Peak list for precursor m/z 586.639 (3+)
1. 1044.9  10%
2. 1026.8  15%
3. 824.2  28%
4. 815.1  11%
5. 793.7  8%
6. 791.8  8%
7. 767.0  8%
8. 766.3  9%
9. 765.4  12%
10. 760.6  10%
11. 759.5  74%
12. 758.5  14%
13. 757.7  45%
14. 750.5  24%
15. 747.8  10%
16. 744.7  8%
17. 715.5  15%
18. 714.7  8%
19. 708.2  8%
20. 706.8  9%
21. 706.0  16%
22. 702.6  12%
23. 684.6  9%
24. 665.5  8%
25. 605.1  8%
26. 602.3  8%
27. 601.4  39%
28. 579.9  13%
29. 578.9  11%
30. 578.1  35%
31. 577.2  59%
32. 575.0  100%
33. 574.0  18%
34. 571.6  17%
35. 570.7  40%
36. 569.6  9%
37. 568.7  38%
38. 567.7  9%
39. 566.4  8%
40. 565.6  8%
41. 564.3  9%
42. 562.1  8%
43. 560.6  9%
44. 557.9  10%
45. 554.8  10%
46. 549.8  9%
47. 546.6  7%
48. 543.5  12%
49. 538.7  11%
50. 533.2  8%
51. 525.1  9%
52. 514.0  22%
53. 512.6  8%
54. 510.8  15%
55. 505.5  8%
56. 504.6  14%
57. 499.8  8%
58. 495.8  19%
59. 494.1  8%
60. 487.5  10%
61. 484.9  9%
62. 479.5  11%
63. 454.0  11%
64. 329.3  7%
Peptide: LLAESGLDASSINGTGPR
Estimated confidence: 90%
Not ruled out: -
Modified residues: none | Chemical formula: C73H124N22O28 | Explained intensity: 14% | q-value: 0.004 | Precursor neutral mass: 1756.895 Da | Order not shown by the fragments: L1-L7, D8-S10, G14-T15, G16-R18
Assignments: 329.3 [y_3], 487.5 [y_5], 601.4 [y_6], 714.7 [y_7], 684.6 [b_7], 479.5 [b_10++], 715.5 [b_15++], 570.7 [b_12-H2O++], 602.3 [y_6 isotope]

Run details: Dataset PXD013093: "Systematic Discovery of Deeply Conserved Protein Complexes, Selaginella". The biological material was derived from Selaginella moellendorffii. The sample: run type: fraction series; material: green tissue; extract: native protein extract, size exclusion chromatography; fraction: SEC fraction 03. Digestion of the proteins employed trypsin. Note that the instrument was Orbitrap Fusion Lumos. MS2 resolution: low (0.5 m/z tolerance).